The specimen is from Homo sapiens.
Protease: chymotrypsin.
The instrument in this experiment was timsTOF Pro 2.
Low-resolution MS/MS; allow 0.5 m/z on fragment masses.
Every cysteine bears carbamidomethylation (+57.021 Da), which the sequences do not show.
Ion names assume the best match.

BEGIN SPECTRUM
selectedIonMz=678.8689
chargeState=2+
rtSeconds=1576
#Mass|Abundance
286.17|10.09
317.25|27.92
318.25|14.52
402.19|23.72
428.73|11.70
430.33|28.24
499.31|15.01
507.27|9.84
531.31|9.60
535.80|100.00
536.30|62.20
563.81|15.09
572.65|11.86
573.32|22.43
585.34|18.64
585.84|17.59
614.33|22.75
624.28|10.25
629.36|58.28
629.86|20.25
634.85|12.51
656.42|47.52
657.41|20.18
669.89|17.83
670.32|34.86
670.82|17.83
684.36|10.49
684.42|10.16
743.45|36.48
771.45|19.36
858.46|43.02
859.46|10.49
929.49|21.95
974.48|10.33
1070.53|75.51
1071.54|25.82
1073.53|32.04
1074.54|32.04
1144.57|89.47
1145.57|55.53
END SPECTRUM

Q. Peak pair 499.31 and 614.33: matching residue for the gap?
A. Gap 115.02: aspartate (D), residue mass 115.03.

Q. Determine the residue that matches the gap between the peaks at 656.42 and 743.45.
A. The residue mass of serine (S) is 87.03, which matches the gap of 87.03.

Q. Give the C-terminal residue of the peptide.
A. Leucine or isoleucine (L/I)

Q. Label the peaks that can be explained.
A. 317.25: y3+, 430.33: y4+, 499.31: b6+, 563.81: y12-H2O++, 614.33: b7+, 629.36: y13++, 656.42: y6+, 657.41: y6+ M+1, 670.32: precursor-H2O++, 743.45: y7+, 858.46: y8+, 859.46: y8+ M+1, 929.49: y9+, 1073.53: y11+, 1144.57: y12+, 1145.57: y12+ M+1

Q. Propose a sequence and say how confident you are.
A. VLAGSADSPELGKL, 99%

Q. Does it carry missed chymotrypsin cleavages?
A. 2 left uncut: after L2 and L11.